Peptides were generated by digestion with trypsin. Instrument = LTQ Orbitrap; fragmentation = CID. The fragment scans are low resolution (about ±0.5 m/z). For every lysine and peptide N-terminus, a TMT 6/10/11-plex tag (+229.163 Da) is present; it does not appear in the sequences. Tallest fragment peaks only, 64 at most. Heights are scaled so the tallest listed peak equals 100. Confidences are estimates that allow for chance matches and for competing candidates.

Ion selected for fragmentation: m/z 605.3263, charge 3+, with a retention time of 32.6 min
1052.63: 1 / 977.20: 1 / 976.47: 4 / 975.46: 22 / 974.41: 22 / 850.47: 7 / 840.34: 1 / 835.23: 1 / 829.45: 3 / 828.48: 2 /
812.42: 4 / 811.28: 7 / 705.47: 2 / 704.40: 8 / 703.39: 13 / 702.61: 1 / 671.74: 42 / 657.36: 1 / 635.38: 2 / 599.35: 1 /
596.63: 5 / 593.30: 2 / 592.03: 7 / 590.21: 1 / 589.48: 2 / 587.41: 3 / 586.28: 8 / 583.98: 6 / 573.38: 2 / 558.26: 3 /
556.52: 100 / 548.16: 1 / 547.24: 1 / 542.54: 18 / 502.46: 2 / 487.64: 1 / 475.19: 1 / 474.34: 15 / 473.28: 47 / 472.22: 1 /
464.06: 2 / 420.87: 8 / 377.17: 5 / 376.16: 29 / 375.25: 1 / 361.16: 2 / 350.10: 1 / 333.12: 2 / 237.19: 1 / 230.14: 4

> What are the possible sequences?
YAPSYYHVMPK (very strong)

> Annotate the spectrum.
m/z 556.52: b7(2+)
m/z 473.28: y2
m/z 671.74: b9(2+)
m/z 376.16: y1
m/z 974.41: b6
m/z 474.34: y2 13C
m/z 703.39: y4
m/z 586.28: y3-H2O
m/z 704.40: y4 13C
m/z 420.87: y5(2+)
m/z 811.28: b5
m/z 583.98: y7(2+)
m/z 377.17: y1 13C
m/z 812.42: b5 13C
m/z 587.41: y3-H2O 13C